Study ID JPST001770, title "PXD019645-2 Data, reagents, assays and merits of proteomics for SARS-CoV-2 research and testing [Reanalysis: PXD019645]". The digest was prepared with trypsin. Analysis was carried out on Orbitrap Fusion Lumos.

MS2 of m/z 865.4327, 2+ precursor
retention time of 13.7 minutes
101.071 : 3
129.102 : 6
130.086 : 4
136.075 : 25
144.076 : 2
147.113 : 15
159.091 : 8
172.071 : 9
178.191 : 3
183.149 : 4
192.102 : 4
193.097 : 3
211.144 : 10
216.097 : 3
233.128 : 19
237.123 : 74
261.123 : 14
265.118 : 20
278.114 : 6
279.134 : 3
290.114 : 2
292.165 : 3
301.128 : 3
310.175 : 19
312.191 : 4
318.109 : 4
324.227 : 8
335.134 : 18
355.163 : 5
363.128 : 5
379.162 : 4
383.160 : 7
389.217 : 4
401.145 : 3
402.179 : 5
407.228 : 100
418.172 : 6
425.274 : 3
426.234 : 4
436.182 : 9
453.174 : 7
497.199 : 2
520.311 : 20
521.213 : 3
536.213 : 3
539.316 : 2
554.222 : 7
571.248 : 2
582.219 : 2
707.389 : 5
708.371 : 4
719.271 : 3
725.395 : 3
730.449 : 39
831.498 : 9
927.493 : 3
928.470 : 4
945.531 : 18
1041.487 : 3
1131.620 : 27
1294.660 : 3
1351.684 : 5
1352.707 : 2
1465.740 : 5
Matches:
#1 TYNGYWNTPLLPYK (99%)
Chemical formula: C84H116N18O22; Mass error: -0.2 ppm; Cleavages seen: 11 of 13; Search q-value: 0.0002; Neutral mass: 1728.851 Da
Fragment ions:
ion	m/z
y1-H2O	129.102
y1-NH3	130.086
immonium Y	136.075
internal NG-CO	144.076
y1	147.113
immonium W	159.091
internal NG	172.071
internal PL-CO	183.149
internal PL	211.144
internal NT	216.097
internal PY-CO	233.128
a2	237.123
internal PY	261.123
b2	265.118
internal YN	278.114
y2-H2O	292.165
internal WN	301.128
y2	310.175
internal TPL	312.191
internal PLL	324.227
internal YNG	335.134
b3	379.162
y3-H2O	389.217
internal WNT	402.179
y3	407.228
b4-H2O	418.172
internal TPLL	425.274
internal NTPL	426.234
b4	436.182
y4	520.311
internal NGYW	521.213
b5-NH3	582.219
y6	730.449
y7	831.498
y8	945.531
y9	1131.620
y10	1294.660
y11	1351.684
y12	1465.740